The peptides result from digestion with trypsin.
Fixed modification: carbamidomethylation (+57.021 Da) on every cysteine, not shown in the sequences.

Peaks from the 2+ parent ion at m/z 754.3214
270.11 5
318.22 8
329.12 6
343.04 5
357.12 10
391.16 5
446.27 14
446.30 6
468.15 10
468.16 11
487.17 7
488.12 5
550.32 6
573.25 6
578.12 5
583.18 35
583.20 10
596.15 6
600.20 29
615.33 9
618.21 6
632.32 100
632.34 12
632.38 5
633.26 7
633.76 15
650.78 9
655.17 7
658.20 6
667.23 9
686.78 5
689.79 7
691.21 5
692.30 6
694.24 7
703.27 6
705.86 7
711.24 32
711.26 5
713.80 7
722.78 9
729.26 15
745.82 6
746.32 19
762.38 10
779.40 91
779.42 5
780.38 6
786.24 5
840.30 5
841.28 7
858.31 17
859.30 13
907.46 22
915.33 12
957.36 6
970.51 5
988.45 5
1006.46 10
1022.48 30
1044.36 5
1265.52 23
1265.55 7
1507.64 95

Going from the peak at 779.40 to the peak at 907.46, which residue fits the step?
Peak-to-peak difference 128.06; matches glutamine (Q), residue mass 128.06.

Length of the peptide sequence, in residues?
12 residues in total.

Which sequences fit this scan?
EIY[Phospho]DQFGEEGLK
Estimated probability: 0.99

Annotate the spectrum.
y6 (632.32); p (1507.64); y7 (779.40); b4-H2O (583.18); b5-H2O (711.24); y9 (1022.48); int(IY[Phospho]DQ) (600.20); y10 (1265.52); y8 (907.46); b6-H2O (858.31); b5 (729.26); y4 (446.27); b6-NH3 (859.30); b7-H2O (915.33); b3-H2O (468.15); int(IY[Phospho]) (357.12); y10^2 (633.26); y11^2 (689.79); p-NH3^2 (745.82); b8-H2O (1044.36); int(DQF) (391.16)